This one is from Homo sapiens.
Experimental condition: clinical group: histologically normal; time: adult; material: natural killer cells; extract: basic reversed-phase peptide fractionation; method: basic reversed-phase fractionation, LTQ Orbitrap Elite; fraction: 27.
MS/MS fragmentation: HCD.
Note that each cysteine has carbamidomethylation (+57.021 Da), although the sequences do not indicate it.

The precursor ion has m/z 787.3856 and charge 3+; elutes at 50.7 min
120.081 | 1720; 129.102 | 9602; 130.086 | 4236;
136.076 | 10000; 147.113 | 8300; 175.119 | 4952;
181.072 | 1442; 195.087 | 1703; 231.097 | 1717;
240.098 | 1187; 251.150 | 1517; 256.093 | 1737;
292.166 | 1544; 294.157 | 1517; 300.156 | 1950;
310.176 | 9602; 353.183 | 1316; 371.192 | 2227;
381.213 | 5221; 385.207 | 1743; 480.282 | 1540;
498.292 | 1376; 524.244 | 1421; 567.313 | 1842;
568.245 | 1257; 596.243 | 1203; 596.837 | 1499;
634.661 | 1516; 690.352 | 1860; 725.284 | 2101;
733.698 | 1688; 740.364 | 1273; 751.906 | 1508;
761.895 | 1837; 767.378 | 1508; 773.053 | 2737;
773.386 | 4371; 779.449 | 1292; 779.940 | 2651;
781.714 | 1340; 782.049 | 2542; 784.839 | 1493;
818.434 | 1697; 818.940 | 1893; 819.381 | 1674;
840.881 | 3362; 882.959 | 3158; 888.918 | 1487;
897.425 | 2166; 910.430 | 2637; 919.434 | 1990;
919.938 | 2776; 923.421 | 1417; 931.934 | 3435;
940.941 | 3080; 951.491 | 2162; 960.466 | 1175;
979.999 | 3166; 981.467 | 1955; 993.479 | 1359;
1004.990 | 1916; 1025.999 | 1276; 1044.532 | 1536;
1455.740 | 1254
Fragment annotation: y1 +K (147.113), y2 +Y (310.176), y3 +A (381.213), y4 +V (480.282), y5 +S (567.313), y10(2+) (596.837), y13(2+) +SNE (761.895), y14(2+) +L (818.434), y15(2+) +E (882.959), y16(2+) +H (951.491), y17(2+) +G (979.999), b5 (596.243), b6 +E (725.284), b14(2+) (840.881), b15(2+) +L (897.425), b16(2+) +S (940.941), b18(2+) +VA (1025.999), y1-H2O (129.102), y1-NH3 (130.086), y2-H2O (292.166), b2-H2O (256.093), b15-NH3(2+) (888.918), b16-H2O(2+) (931.934), b17-H2O(2+) (981.467), a5 (568.245), precursor-NH3(3+) (781.714), int GH (195.087), imm. Y (136.076), precursor-NH3(3+)+i (782.049), y14(2+)+i (818.940)
Best hit: (+43.01)-TEQGHELSNEERNLLSVAYK
Posterior probability: 0.99
Chemical formula: C99H158N30O37; Theoretical neutral mass: 2359.1404 Da; Error: -2.3 ppm; Matched intensity: 60%; Bond coverage: 12 of 19; From protein: 14-3-3 protein beta/alpha (YWHAB, P31946); Protein positions: 32-51; Taxon: Homo sapiens